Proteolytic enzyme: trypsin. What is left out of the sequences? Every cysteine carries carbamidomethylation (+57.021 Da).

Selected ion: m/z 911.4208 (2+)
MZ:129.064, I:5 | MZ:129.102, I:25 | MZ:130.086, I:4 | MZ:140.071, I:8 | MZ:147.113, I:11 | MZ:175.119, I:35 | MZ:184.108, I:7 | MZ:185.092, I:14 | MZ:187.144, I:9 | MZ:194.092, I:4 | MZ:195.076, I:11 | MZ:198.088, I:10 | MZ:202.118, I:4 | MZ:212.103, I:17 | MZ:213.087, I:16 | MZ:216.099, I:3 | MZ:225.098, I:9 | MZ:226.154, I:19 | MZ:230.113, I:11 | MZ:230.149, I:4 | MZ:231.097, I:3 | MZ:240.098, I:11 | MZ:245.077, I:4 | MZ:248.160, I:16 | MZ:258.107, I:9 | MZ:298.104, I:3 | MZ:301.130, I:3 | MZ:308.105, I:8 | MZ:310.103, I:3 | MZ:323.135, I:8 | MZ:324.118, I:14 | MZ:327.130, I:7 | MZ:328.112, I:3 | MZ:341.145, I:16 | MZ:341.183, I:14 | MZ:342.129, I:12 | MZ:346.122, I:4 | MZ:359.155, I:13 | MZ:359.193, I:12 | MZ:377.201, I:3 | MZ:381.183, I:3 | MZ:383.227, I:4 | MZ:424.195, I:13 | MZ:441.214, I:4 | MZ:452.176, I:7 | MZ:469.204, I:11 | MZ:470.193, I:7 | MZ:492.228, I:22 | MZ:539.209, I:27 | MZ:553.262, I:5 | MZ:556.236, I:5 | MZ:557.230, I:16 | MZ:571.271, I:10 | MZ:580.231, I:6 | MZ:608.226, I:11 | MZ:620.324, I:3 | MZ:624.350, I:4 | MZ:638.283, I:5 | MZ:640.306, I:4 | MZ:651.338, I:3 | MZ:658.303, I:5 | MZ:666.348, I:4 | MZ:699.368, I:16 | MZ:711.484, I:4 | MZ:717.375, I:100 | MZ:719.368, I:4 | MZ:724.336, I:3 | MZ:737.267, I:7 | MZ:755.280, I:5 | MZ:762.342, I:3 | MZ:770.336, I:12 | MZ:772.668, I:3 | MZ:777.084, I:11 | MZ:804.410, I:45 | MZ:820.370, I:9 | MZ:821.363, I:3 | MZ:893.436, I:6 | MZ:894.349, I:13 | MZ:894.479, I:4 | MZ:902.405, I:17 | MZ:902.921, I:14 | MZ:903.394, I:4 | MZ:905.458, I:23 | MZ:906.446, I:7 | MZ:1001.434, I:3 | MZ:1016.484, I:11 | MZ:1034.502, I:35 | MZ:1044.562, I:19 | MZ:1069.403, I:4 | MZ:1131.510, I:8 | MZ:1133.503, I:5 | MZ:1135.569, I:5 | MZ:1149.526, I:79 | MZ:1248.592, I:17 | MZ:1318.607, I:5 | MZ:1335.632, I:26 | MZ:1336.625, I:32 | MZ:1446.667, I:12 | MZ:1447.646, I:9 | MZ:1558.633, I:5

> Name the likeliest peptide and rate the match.
QTEQSVDETSPKDETK
Estimated confidence: 99%

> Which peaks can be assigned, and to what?
147.11 [y1]; 248.16 [y2]; 377.20 [y3]; 492.23 [y4]; 620.32 [y5]; 717.38 [y6]; 804.41 [y7]; 905.46 [y8]; 1034.50 [y9]; 1149.53 [y10]; 1248.59 [y11]; 1335.63 [y12]; 230.11 [b2]; 359.16 [b3]; 129.10 [y1-H2O]; 130.09 [y1-NH3]; 230.15 [y2-H2O]; 359.19 [y3-H2O]; 699.37 [y6-H2O]; 1016.48 [y9-H2O]; 1131.51 [y10-H2O]; 1318.61 [y12-NH3]; 1446.67 [y13-NH3]; 212.10 [b2-H2O]; 213.09 [b2-NH3]; 341.15 [b3-H2O]; 342.13 [b3-NH3]; 469.20 [b4-H2O]; 470.19 [b4-NH3]; 556.24 [b5-H2O]; 770.34 [b7-H2O]; 202.12 [a2]; 902.41 [prec-H2O++]; 185.09 [int(SP)]; 198.09 [int(QS-H2O)]; 216.10 [int(QS)]; 226.15 [int(PK)]; 231.10 [int(TE)]; 240.10 [int(EQ-H2O)]; 245.08 [int(DE)]; 258.11 [int(EQ)]; 328.11 [int(DET-H2O)]; 341.18 [int(PKD)]; 346.12 [int(DET)]; 571.27 [int(PKDET)]; 1336.63 [y12 isotope]